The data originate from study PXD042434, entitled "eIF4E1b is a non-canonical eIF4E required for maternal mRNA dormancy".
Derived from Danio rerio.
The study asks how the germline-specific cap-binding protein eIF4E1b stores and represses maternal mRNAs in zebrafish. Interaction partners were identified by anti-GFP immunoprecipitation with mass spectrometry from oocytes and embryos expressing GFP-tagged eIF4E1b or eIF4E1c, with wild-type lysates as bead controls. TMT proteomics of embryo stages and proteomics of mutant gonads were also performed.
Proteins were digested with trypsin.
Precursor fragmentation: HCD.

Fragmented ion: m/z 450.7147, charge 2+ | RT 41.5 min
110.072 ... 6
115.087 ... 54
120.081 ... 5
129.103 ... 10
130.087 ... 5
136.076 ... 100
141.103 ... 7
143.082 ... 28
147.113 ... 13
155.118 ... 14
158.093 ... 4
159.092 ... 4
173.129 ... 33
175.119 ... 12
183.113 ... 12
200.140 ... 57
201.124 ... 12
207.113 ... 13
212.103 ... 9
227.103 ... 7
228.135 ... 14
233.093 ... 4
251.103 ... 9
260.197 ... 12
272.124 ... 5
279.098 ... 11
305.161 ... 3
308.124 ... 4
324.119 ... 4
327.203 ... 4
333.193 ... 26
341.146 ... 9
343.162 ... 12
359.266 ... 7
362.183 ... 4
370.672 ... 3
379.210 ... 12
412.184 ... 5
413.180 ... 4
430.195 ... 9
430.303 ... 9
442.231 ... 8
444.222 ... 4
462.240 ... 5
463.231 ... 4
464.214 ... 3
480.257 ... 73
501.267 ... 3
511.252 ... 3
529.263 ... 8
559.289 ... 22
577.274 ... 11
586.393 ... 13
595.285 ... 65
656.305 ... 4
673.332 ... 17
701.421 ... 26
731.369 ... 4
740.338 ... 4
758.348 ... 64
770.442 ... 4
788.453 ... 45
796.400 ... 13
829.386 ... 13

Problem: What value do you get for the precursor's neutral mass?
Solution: Neutral mass = 2 × (m/z − 1.00728) = 899.415 Da.

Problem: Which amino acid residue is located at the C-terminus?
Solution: It is arginine (R).

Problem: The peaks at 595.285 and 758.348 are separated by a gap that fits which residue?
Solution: Delta = 163.063; match: tyrosine (Y) (residue mass 163.063).

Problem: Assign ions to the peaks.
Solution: 175.12 is y1 +R, 379.21 is y3 +GF, 480.26 is y4 +T, 595.29 is y5 +D, 758.35 is y6 +Y, 829.39 is y7 +A, 143.08 is b2 +AA, 158.09 is y1-NH3, 305.16 is y2-NH3, 362.18 is y3-NH3, 463.23 is y4-NH3, 577.27 is y5-H2O, 740.34 is y6-H2O, 370.67 is y6-H2O^2, 115.09 is a2, 251.10 is int YD-CO, 279.10 is int YD, 120.08 is imm(F), 136.08 is imm(Y)

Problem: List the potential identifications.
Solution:
1. AAYDTGFR (prob. 0.99)
Probable co-eluting peptide: LSDGVAVIK/2 at m/z 451.27, with 147.11 is y1, 201.12 is b2, 260.20 is y2, 359.27 is y3, 430.30 is y4, 586.39 is y6, 701.42 is y7, 788.45 is y8